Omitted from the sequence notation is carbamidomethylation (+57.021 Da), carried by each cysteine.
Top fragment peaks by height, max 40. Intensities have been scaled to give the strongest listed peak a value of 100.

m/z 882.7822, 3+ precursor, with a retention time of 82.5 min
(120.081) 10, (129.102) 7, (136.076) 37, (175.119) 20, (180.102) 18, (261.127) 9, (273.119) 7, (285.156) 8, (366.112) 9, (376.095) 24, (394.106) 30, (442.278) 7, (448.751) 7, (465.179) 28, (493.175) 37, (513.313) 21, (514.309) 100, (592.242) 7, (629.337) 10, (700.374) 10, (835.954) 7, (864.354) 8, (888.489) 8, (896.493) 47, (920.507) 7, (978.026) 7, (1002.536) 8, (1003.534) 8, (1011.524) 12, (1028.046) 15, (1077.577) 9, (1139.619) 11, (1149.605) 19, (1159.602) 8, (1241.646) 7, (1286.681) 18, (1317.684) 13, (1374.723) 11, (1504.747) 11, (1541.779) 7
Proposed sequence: (ac)-VGAEICARIMEGPAFNFLDAPAVR [0.90]
Modified residues: acetylation on the N-terminus
Elemental formula: C117H184N32O34S2
Calculated mass: 2645.3094 Da
Matched intensity: 19%
Bonds covered: 8 of 23
Source protein: Pyruvate dehydrogenase E1 component subunit beta, mitochondrial (PDHB, P11177)
Observed mass: 2645.325 Da
Order not fixed by the main ion series: V1-E11, P13-A14, F17-D19, P21-V23
What each peak is:
y5	513.313
y1	175.119
y10	1149.605
y12	1317.684
y13	1374.723
Imm-F	120.081
y9 isotope	1003.534
y9	1002.536
y8	888.489
y4	442.278

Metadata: The sample under study is from Homo sapiens. Sample conditions: clinical group: histologically normal; time: adult; material: gallbladder; extract: basic reversed-phase peptide fractionation; method: basic reversed-phase fractionation, LTQ Orbitrap Elite; fraction: 02. Spectra were acquired by HCD fragmentation.